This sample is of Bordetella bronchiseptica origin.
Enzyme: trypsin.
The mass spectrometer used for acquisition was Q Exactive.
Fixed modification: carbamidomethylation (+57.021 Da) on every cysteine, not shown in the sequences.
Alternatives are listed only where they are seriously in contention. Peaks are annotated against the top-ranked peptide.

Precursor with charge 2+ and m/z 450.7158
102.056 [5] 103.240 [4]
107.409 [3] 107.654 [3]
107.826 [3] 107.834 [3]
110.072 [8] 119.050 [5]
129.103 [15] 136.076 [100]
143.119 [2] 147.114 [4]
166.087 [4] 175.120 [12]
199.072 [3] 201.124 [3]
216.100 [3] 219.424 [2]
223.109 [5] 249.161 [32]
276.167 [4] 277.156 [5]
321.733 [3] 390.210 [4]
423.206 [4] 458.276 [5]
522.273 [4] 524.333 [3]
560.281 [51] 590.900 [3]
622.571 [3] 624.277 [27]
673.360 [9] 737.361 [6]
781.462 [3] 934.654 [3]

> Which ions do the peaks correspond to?
Imm-Y: 136.076
y_5-CH4SO: 560.281
a_2: 249.161
y_5: 624.277
y_1: 175.120
y_6-CH4SO: 673.360
y_6: 737.361
b_2: 277.156
y_2: 276.167
y_3: 390.210
internal-LS: 201.124
internal-NT: 216.100

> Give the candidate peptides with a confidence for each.
YLSM(ox)NTR
Posterior probability: 0.99

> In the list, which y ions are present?
y1, y2, y3, y5 and y6.